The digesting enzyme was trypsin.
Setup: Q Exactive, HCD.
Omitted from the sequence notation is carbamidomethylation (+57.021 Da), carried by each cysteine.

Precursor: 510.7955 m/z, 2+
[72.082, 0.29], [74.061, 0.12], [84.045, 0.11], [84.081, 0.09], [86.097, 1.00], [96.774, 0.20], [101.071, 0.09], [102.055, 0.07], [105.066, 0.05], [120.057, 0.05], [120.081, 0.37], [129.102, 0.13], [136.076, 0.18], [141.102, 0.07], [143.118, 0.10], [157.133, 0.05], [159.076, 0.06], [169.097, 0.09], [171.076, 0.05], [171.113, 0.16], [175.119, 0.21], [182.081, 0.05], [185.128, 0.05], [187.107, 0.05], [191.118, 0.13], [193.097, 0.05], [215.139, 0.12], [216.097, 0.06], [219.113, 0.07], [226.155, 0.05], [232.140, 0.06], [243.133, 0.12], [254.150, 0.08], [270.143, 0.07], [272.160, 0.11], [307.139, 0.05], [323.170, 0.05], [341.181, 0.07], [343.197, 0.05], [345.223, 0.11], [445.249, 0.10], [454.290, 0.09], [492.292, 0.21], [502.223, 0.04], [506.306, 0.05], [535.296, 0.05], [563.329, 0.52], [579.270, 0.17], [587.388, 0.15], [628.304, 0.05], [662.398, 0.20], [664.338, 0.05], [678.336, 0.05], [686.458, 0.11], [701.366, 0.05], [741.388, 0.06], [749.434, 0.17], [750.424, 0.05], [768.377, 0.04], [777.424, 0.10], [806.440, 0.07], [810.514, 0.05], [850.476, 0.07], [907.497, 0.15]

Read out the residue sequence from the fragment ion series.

Since the precursor at m/z 510.7955 has charge 2+, its neutral mass is 1019.576 Da.

y fragments, read from the C-terminus, starting with one water and one proton (19.018):
y1 175.119: +156.101 = R
y2 232.140: +57.021 = G
y3 345.223: +113.083 = L/I
y4 492.292: +147.069 = F
y5 563.329: +71.037 = A
y6 662.398: +99.069 = V
y7 749.434: +87.036 = S
y8 850.476: +101.042 = T
y9 907.497: +57.021 = G
Final y -> MH+: 113.09 = L/I

Stepping through the b ions from the N-terminus, beginning from a proton (1.007):
b2 171.113: +170.106 = a gap consistent with A + V, or G + L/I
b3 272.160: +101.047 = T

The spectrum matches LGTSVAFLGR, whose calculated mass is 1019.576 Da. The ladders do not distinguish L from I.

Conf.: firm
Ions assigned:
175.119 y1
232.140 y2
345.223 y3
492.292 y4
563.329 y5
662.398 y6
749.434 y7
850.476 y8
907.497 y9
171.113 b2
272.160 b3
445.249 y9-H2O++
254.150 b3-H2O
341.181 b4-H2O
143.118 a2
159.076 int GT
169.097 int SV-H2O
187.107 int SV
191.118 int AF-CO
219.113 int AF
72.082 immonium V
74.061 immonium T
86.097 immonium L/I
120.081 immonium F